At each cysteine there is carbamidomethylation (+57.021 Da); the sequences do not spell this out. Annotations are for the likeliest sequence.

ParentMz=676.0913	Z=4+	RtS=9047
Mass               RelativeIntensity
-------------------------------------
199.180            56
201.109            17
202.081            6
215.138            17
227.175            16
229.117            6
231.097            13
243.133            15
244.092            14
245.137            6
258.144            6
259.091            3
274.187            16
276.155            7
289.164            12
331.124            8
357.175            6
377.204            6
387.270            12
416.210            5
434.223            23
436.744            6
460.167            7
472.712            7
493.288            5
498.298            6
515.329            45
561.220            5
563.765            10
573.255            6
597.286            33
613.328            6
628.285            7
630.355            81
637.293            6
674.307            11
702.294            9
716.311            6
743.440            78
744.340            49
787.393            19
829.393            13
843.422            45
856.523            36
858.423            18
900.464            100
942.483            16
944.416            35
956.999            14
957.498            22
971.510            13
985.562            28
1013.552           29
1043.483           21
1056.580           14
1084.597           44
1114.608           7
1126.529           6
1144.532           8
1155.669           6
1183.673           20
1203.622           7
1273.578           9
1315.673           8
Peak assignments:
- y2 +VR, 274.187
- y3 +L, 387.270
- y4 +Q, 515.329
- y5 +D, 630.355
- y6 +L, 743.440
- y7 +L, 856.523
- y8 +E, 985.562
- y8++, 493.288
- y9 +E, 1114.608
- y11 +SN, 1315.673
- b2 +LE, 243.133
- b6, 716.311
- b7 +L, 829.393
- b8 +D, 944.416
- b8++, 472.712
- b9 +V, 1043.483
- b10 +T, 1144.532
- b11 +E, 1273.578
- b11++, 637.293
- y4-NH3, 498.298
- y5-NH3, 613.328
- b10-H2O, 1126.529
- b10-H2O++, 563.765
- b11-H2O++, 628.285
- a2, 215.138
- internal LL-CO, 199.180
- internal SN, 202.081
- internal LL, 227.175
- internal DL, 229.117
- internal TE, 231.097
- internal NE, 244.092
- internal EE, 259.091
- internal SNE, 331.124
- internal LDQ, 357.175
- internal SNEE, 460.167
Peptide candidates:
#1 LEDKDDLDVTELSNEELLDQLVR | 99%
PTMs: none
Molecular formula: C114H189N29O46
Theoretical neutral mass: 2700.3341 Da
Error: +0.7 ppm
Intensity explained: 52%
Bonds covered: 16 of 22
Precursor neutral mass: 2700.336 Da

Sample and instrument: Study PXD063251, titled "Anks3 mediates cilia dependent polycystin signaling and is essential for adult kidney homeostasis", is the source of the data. This sample is of Mus musculus origin. Experimental condition: strain: Pkd1 flox/flox; Pax8rtTA; TetOCre; material: primary kidney cell culture; extract: anti-Anks3 immunoprecipitate, 75 kDa gel band. Digestion protease: trypsin. Data acquired on Q Exactive Plus.